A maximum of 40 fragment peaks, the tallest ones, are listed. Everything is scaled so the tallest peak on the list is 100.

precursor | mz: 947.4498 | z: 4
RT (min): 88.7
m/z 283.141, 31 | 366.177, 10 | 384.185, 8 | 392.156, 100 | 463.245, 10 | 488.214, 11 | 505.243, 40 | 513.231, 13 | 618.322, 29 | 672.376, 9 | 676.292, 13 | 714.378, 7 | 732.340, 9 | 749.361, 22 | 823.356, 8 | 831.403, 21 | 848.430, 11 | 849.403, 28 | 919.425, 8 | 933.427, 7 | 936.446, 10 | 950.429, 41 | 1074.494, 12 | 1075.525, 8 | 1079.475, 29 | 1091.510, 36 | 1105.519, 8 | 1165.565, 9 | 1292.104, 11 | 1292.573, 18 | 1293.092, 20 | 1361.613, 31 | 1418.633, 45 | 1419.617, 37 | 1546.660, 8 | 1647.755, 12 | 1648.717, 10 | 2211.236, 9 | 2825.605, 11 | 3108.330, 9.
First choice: NNYILMVEGGIPQGTEYFLTQGPNAETGAEEC[+57.0215]RK, 90%
Calculated mass: 3785.7665 Da
Backbone bonds with an ion: 14 of 33
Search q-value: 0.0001
Neutral mass: 3785.770 Da
Labelled peaks: 283.14 -> internal PQG | 384.19 -> internal PQGT | 392.16 -> b3 | 463.25 -> y3 | 488.21 -> b4-NH3 | 505.24 -> b4 | 513.23 -> internal PQGTE | 618.32 -> b5 | 676.29 -> internal PQGTEY | 732.34 -> b6-NH3 | 749.36 -> b6 | 831.40 -> b7-NH3 | 848.43 -> b7 | 849.40 -> y7 | 933.43 -> y8-NH3 | 950.43 -> y8 | 1074.49 -> b10-NH3 | 1079.48 -> y9 | 1091.51 -> b10 | 1292.10 -> y23 2+ | 1361.61 -> y12 | 1418.63 -> y13 | 1647.76 -> y15

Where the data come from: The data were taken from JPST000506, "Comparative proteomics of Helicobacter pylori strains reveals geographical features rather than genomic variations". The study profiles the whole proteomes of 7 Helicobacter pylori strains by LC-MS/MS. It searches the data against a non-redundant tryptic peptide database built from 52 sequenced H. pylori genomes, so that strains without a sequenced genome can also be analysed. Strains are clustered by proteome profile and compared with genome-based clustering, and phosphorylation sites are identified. Experimental condition: organism: Helicobacter pylori. Digestion protease: trypsin.